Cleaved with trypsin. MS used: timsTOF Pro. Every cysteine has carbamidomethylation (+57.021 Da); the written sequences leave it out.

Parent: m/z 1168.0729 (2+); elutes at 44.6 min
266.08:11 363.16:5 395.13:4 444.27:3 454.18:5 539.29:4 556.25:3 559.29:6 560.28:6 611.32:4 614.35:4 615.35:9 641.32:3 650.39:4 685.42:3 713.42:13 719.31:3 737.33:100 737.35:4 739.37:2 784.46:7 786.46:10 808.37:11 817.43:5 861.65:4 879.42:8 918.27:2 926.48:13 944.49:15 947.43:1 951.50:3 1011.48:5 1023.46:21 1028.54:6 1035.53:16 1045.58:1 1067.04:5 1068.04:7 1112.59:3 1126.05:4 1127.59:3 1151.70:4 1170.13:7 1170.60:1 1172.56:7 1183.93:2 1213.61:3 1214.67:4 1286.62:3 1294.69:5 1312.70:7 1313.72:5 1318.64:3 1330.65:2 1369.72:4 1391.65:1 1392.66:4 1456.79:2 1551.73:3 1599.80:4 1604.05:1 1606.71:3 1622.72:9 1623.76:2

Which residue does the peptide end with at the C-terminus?
Cysteine (C)

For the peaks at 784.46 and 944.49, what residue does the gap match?
Here the gap is 160.03, a match for cysteine (C) with carbamidomethylation with its residue mass of 160.03.

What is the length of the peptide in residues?
Number of residues: 25.

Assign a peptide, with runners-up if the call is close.
  LVSGGSLVACPATVGSAAPVGAFSC, probability 99%

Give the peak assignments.
y2 266.08
GAFS internal 363.16
y3-H2O 395.13
PVGAFS internal 559.29
b7 614.35
a8 685.42
b8 713.42
y7-H2O 719.31
y7 737.33
b9 784.46
y8 808.37
y9 879.42
b10-H2O 926.48
b10 944.49
y11 1023.46
b12 1112.59
b13 1213.61
b14-H2O 1294.69
b14 1312.70
b15 1369.72
y15 1391.65
y17 1622.72

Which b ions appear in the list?
b7, b8, b9, b10, b12, b13, b14 and b15.

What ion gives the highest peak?
m/z 737.33 is labelled y7, which refers to the last 7 residues (PVGAFSC), charge 1+.